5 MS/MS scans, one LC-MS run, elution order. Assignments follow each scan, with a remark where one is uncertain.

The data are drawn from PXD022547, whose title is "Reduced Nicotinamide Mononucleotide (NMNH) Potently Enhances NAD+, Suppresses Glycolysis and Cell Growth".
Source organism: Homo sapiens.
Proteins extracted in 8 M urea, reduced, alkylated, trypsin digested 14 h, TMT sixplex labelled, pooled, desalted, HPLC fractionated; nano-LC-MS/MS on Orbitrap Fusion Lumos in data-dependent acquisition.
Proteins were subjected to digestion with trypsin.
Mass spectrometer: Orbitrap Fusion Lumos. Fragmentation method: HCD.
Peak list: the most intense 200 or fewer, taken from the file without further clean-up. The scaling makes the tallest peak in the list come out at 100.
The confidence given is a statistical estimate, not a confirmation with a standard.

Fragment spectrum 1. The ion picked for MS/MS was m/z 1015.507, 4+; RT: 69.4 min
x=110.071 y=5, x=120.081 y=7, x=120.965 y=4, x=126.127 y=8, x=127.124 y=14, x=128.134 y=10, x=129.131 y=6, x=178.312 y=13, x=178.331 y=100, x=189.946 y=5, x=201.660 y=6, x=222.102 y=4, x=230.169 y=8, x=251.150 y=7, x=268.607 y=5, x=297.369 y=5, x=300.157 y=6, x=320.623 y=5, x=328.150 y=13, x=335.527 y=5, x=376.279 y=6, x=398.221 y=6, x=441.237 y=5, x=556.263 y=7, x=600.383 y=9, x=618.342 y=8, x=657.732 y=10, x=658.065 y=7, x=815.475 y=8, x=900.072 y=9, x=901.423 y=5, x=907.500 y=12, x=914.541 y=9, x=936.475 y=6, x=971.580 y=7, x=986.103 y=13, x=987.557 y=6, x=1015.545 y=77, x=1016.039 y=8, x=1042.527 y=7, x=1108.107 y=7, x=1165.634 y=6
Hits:
#1 [+42.0106]-ADVLDLHEAGGEDFAM[+15.9949]DEDGDESIHK[+229.1629]LK[+229.1629]EK[+229.1629] - 60%
Precursor neutral mass: 4057.999 Da
Peak assignments: 127.124: reporter ion, 986.103: y11 2+, 328.150: b3, 657.732: y11 3+, 128.134: reporter ion, 900.072: y9 2+, 600.383: y9 3+, 126.127: reporter ion, 230.169: tag ion, 658.065: y11 3+ iso1, 556.263: b5, 120.081: immonium F, 1165.634: y14 2+, 376.279: y1, 129.131: reporter ion, 300.157: a3, 441.237: b4, 110.071: immonium H

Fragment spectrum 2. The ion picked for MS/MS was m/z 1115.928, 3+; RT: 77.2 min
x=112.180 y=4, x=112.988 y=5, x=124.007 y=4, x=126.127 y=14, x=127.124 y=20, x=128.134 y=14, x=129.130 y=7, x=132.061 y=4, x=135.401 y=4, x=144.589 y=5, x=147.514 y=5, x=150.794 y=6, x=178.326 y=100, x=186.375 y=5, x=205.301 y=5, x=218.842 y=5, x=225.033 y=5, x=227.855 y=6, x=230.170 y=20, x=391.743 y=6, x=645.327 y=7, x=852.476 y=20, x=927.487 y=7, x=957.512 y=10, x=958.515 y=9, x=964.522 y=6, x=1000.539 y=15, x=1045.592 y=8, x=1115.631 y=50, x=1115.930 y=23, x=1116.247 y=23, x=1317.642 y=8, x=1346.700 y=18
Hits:
#1 [+229.1629]-SQGNDILC[+57.0215]LSLPDK[+229.1629]PPPQPQQWNVR - 60%
Precursor neutral mass: 3344.762 Da
Peak assignments: 1115.930: p 3+, 230.170: tag ion, 852.476: y12 2+, 127.124: reporter ion, 1346.700: y11, 1000.539: b14 2+, 126.127: reporter ion, 128.134: reporter ion, 957.512: b7, 958.515: b7 iso1, 1317.642: b10, 645.327: internal-PPPQPQ, 129.130: reporter ion, 927.487: y7

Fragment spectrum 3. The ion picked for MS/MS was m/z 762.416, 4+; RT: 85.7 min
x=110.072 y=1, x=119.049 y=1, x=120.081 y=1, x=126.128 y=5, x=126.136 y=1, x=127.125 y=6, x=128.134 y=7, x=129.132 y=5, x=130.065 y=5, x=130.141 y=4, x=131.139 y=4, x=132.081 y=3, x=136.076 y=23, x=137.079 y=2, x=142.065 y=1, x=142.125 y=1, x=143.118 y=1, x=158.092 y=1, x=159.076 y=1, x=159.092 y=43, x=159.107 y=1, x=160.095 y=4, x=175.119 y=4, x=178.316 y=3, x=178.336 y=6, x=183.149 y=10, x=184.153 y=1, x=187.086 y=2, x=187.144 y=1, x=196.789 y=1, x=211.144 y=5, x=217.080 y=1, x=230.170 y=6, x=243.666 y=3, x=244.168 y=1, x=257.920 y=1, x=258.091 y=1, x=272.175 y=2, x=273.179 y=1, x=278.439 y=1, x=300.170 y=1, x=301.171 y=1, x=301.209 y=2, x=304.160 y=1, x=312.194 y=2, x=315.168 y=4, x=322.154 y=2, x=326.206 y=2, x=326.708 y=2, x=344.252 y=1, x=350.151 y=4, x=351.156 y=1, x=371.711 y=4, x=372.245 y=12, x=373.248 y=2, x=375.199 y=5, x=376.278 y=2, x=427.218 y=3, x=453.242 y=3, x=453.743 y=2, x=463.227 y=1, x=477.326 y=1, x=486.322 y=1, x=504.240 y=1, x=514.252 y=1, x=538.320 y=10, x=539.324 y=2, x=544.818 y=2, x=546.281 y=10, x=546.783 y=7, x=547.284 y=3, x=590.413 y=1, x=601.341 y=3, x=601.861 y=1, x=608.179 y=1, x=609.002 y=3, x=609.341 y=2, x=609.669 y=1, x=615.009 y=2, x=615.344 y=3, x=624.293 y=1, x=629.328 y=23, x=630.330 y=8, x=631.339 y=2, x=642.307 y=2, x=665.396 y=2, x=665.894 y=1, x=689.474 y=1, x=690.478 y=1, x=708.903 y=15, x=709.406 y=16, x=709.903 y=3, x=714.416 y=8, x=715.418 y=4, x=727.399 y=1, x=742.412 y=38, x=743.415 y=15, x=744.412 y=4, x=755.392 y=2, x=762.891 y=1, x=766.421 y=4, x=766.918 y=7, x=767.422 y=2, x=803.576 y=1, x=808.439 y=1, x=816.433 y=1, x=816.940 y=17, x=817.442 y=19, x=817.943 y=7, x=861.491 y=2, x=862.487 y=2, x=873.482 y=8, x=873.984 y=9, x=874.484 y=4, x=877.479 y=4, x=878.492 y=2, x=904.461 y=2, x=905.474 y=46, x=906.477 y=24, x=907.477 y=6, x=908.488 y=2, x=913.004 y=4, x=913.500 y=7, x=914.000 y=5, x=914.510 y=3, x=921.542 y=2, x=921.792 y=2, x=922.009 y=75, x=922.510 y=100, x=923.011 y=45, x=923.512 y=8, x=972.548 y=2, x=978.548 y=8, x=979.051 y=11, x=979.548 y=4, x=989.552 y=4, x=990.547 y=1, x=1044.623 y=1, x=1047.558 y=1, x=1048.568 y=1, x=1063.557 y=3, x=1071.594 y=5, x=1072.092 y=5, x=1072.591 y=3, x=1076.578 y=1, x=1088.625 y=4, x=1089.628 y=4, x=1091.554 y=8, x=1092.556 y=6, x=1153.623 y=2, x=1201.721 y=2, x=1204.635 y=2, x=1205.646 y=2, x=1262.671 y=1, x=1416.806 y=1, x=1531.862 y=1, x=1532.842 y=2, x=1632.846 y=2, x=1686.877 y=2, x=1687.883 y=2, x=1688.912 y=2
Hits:
#1 [+229.1629]-AAPC[+57.0215]IYWLPLTDSQIVQK[+229.1629]EAER - 99%
Molecular formula: C132[13C]8H222N32[15N]2O39S; Calculated monoisotopic mass: 3045.6363 Da; Share of listed intensity explained: 85%; Precursor neutral mass: 3045.635 Da
Peak assignments: 922.510: y14 2+ iso1, 922.009: y14 2+, 905.474: b6, 923.011: y14 2+ iso2, 159.092: immonium W, 742.412: b5, 906.477: b6 iso1, 629.328: b4, 136.076: immonium Y, 817.442: y12 2+ iso1, 816.940: y12 2+, 709.406: y10 2+ iso1, 708.903: y10 2+, 743.415: b5 iso1, 372.245: b2, 979.051: y15 2+ iso1, 183.149: internal-LP-CO, 873.984: y13 2+ iso1, 978.548: y15 2+, 873.482: y13 2+, 923.512: y14 2+ iso3, 630.330: b4 iso1, 1091.554: b7, 714.416: a5, 913.500: y14-NH3 2+, 817.943: y12 2+ iso2, 128.134: reporter ion, 766.918: y11 2+ iso1, 1092.556: b7 iso1, 907.477: b6 iso2, 127.125: reporter ion, 230.170: tag ion, 914.000: y14-NH3 2+ iso1, 375.199: y3, 1072.092: y16 2+ iso1, 1071.594: y16 2+, 211.144: internal-LP, 129.132: reporter ion, 126.128: reporter ion, 1088.625: y7, 877.479: a6, 160.095: immonium W iso1, 1089.628: y7 iso1, 979.548: y15 2+ iso2, 744.412: b5 iso2, 175.119: y1, 130.141: reporter ion, 766.421: y11 2+, 874.484: y13 2+ iso2, 350.151: internal-YW, 715.418: a5 iso1, 913.004: y14-H2O 2+, 989.552: y6, 131.139: reporter ion, 615.344: y14 3+ iso1, 1072.591: y16 2+ iso2, 709.903: y10 2+ iso2, 427.218: internal-PLTD, 1063.557: a7, 1204.635: b8, 322.154: internal-YW-CO, 631.339: b4 iso2, 137.079: immonium Y iso1, 642.307: internal-PLTDSQ, 665.396: y9 2+, 272.175: internal-WL-CO, 301.209: b1, 544.818: y7 2+, 312.194: internal-PLT, 373.248: b2 iso1, 861.491: y5, 1205.646: b8 iso1, 1201.721: y8, 615.009: y14 3+, 862.487: y5 iso1, 767.422: y11 2+ iso2, 908.488: b6 iso3, 184.153: internal-LP-CO iso1, 1416.806: y10, 504.240: y4, 665.894: y9 2+ iso1, 344.252: a2, 351.156: internal-YW iso1, 158.092: y1-NH3, 808.439: y12-NH3 2+, 514.252: internal-PLTDS, 486.322: internal-QK[+229.1629], 990.547: y6 iso1, 300.170: internal-WL, 258.091: internal-PC[+57.0215], 304.160: y2, 217.080: internal-TD, 126.136: reporter ion

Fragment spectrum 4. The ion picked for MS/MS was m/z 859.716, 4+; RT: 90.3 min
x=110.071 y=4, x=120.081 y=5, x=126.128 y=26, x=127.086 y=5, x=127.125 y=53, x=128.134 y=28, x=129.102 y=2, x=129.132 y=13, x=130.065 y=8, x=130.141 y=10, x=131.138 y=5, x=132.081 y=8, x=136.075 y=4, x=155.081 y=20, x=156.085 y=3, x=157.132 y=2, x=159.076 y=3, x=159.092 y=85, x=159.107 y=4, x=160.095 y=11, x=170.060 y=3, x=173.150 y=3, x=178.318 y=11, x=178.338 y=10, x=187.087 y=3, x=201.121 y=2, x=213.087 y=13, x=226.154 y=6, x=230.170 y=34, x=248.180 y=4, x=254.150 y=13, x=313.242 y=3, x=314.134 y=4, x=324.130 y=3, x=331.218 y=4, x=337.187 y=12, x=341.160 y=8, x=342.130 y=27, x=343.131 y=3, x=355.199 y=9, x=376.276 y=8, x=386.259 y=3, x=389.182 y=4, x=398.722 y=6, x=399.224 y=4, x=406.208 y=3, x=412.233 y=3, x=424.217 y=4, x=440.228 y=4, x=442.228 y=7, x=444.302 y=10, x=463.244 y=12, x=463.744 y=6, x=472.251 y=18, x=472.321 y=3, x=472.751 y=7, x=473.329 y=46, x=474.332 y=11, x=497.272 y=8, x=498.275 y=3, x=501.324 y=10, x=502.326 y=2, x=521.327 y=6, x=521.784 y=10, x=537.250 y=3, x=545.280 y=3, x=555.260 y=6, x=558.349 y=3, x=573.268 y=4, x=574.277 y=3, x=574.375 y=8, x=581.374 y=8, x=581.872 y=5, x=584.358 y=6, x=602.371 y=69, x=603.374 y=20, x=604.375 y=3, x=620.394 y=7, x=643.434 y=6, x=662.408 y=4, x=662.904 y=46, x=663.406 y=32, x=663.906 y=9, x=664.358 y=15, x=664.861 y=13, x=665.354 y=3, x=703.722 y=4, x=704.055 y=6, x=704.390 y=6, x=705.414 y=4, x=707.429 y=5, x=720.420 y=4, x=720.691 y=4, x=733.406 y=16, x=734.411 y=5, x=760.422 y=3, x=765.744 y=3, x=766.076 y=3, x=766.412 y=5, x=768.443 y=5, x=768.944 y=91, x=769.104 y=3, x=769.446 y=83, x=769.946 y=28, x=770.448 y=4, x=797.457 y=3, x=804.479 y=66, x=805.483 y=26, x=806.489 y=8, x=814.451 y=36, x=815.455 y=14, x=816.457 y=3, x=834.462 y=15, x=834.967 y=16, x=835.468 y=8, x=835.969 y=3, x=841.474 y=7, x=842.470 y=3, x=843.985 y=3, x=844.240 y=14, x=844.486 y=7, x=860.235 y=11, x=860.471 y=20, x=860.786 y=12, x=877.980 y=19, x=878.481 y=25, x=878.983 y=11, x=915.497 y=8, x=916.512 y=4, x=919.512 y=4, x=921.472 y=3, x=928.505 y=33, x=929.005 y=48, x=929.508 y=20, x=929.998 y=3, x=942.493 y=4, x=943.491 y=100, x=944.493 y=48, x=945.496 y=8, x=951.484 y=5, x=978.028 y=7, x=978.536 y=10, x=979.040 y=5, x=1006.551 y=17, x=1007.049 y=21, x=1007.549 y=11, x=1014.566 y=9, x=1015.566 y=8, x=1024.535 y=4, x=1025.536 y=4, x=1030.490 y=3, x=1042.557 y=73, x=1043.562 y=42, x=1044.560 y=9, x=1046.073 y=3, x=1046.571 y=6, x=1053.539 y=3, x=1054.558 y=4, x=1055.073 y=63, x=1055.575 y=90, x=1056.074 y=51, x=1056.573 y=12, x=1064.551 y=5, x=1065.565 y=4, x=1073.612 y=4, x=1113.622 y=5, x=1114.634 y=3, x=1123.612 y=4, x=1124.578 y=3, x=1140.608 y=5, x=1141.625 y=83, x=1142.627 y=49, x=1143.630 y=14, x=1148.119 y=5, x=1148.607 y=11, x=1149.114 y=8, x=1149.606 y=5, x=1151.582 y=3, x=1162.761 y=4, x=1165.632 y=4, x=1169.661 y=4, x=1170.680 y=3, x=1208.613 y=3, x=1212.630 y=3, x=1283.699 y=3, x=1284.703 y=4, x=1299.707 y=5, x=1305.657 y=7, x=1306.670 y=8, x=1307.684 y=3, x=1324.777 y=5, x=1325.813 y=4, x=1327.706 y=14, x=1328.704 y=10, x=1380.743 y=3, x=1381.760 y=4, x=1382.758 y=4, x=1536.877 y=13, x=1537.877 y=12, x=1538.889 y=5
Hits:
#1 [+229.1629]-TLGTPDEVVWPGVTSMPDYK[+229.1629]PSFPK[+229.1629] - 99%
Molecular formula: C151[13C]12H250N31[15N]3O44S; Calculated monoisotopic mass: 3434.8405 Da; Share of listed intensity explained: 81%; Precursor neutral mass: 3434.835 Da
Peak assignments: 943.491: b7, 768.944: y9 2+, 1055.575: y15 2+ iso1, 159.092: immonium W, 1141.625: b9, 769.446: y9 2+ iso1, 1042.557: b8, 602.371: b4, 804.479: y5, 1055.073: y15 2+, 127.125: reporter ion, 1056.074: y15 2+ iso2, 1142.627: b9 iso1, 944.493: b7 iso1, 929.005: y12 2+ iso1, 662.904: y7 2+, 473.329: y2, 1043.562: b8 iso1, 814.451: b6, 230.170: tag ion, 928.505: y12 2+, 663.406: y7 2+ iso1, 128.134: reporter ion, 769.946: y9 2+ iso2, 342.130: internal-PDE, 805.483: y5 iso1, 126.128: reporter ion, 878.481: y11 2+ iso1, 1007.049: y14 2+ iso1, 929.508: y12 2+ iso2, 155.081: internal-PG, 603.374: b4 iso1, 877.980: y11 2+, 1006.551: y14 2+, 834.967: y10 2+ iso1, 733.406: internal-PDYK[+229.1629], 834.462: y10 2+, 1327.706: b10, 815.455: b6 iso1, 1143.630: b9 iso2, 1536.877: y9, 254.150: internal-PGV, 129.132: reporter ion, 213.087: internal-PD, 1537.877: y9 iso1, 1056.573: y15 2+ iso3, 1007.549: y14 2+ iso2, 474.332: y2 iso1, 878.983: y11 2+ iso2, 160.095: immonium W iso1, 444.302: b2, 130.141: reporter ion, 978.536: y13 2+ iso1, 1328.704: b10 iso1, 501.324: b3, 355.199: internal-PGVT, 1014.566: a8, 1044.560: b8 iso2, 663.906: y7 2+ iso2, 341.160: internal-WPG, 1015.566: a8 iso1, 915.497: a7, 945.496: b7 iso2, 376.276: y1, 806.489: y5 iso2, 835.468: y10 2+ iso2, 581.374: y6 2+, 574.375: a4, 442.228: internal-PGVTS, 620.394: y3, 978.028: y13 2+, 704.055: y15 3+ iso1, 1046.571: y15-NH3 2+, 584.358: b4-H2O, 704.390: y15 3+ iso2, 521.327: internal-YK[+229.1629], 766.412: y16 3+ iso2, 979.040: y13 2+ iso2, 734.411: internal-PDYK[+229.1629] iso1, 1299.707: a10, 120.081: immonium F, 131.138: reporter ion, 1148.119: y16 2+, 1538.889: y9 iso2, 581.872: y6 2+ iso1, 127.086: internal-PG-CO, 707.429: y4, 703.722: y15 3+, 331.218: b1, 314.134: internal-TPD, 136.075: immonium Y, 720.420: y8 2+, 440.228: internal-VWPG, 705.414: internal-YK[+229.1629]PS, 573.268: internal-PGVTSM, 1123.612: b9-H2O, 770.448: y9 2+ iso3, 159.076: internal-GT, 760.422: y9-NH3 2+, 343.131: internal-PDE iso1, 156.085: internal-PG iso1, 816.457: b6 iso2, 604.375: b4 iso2, 765.744: y16 3+, 1046.073: y15-H2O 2+, 766.076: y16 3+ iso1, 835.969: y10 2+ iso3, 201.121: internal-VT, 502.326: b3 iso1

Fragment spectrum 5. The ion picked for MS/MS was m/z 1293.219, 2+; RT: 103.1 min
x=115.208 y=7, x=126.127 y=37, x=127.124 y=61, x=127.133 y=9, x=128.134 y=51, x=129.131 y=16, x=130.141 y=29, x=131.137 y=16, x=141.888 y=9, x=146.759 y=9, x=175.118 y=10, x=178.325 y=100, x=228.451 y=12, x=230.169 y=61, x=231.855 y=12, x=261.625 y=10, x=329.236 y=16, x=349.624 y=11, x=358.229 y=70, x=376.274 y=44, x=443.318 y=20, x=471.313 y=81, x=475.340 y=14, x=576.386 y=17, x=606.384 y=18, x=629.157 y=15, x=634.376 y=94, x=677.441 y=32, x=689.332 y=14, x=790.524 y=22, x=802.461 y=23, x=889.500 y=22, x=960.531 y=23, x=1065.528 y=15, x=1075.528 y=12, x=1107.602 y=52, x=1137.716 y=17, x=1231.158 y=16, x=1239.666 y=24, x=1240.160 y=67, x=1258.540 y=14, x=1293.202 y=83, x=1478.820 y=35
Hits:
#1 [+229.1629]-QLYPASAFPEDFSILTTVK[+229.1629] - 99%
Molecular formula: C116[13C]8H191N23[15N]2O34; Calculated monoisotopic mass: 2584.4194 Da; Share of listed intensity explained: 66%; Precursor neutral mass: 2584.423 Da
Peak assignments: 634.376: b3, 471.313: b2, 358.229: b1, 230.169: tag ion, 127.124: reporter ion, 1107.602: b8, 128.134: reporter ion, 376.274: y1, 126.127: reporter ion, 1478.820: y11, 677.441: y4, 130.141: reporter ion, 802.461: b5, 960.531: b7, 889.500: b6, 790.524: y5, 443.318: a2, 606.384: a3, 576.386: y3, 1137.716: y8, 129.131: reporter ion, 131.137: reporter ion, 475.340: y2, 127.133: reporter ion